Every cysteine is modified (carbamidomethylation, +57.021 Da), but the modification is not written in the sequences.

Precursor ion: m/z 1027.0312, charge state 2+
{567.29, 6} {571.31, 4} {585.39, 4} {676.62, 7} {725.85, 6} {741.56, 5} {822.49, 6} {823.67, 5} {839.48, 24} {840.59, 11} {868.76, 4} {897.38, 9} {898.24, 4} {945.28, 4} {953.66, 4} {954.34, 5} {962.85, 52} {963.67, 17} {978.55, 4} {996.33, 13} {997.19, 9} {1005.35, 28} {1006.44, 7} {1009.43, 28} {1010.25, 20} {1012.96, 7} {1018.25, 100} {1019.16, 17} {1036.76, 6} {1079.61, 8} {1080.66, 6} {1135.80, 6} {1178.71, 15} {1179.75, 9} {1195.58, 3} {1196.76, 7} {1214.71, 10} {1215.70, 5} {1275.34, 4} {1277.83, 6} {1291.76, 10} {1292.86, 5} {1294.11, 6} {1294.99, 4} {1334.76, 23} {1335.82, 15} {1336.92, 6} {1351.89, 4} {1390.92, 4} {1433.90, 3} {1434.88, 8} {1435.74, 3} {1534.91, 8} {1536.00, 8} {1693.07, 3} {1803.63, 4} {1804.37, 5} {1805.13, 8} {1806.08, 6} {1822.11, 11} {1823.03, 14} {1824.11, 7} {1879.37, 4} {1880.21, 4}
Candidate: EMGALTVGVVTRPFSFEGR, probability 99%
Formula: C91H145N25O27S | Theoretical neutral mass: 2052.0462 Da | Error: +0.8 ppm | Matched intensity: 60% | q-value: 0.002 | Residues whose order the peaks leave open: A4-V7, G8-V9, V10-R12, P13-F16, G18-R19
Peak annotations:
585.39: b6-H2O
676.62: y12^2+
741.56: b8-H2O
822.49: y7-NH3
839.48: y7
840.59: y7 M+1
868.76: y16^2+
897.38: y17^2+
962.85: y18^2+
978.55: y8-NH3
1018.25: precursor-H2O^2+
1079.61: y9-NH3
1080.66: y9-NH3 M+1
1178.71: y10-NH3
1179.75: y10-NH3 M+1
1195.58: y10
1196.76: b12-H2O
1214.71: b12
1215.70: b12 M+1
1277.83: y11-NH3
1334.76: y12-NH3
1335.82: y12-NH3 M+1
1351.89: y12
1433.90: y13-NH3
1534.91: y14-NH3
1536.00: y14-NH3 M+1
1693.07: b16
1805.13: b17-NH3
1806.08: b17-NH3 M+1
1822.11: b17
1823.03: b17 M+1

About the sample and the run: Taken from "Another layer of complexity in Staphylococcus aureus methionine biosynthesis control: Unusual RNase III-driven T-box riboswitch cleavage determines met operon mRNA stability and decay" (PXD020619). Taxon: Staphylococcus aureus subsp. aureus str. Newman. Digestion was done with trypsin. The method of fragmentation was CID. Fragments were measured at unit resolution, so match them within 0.5 m/z.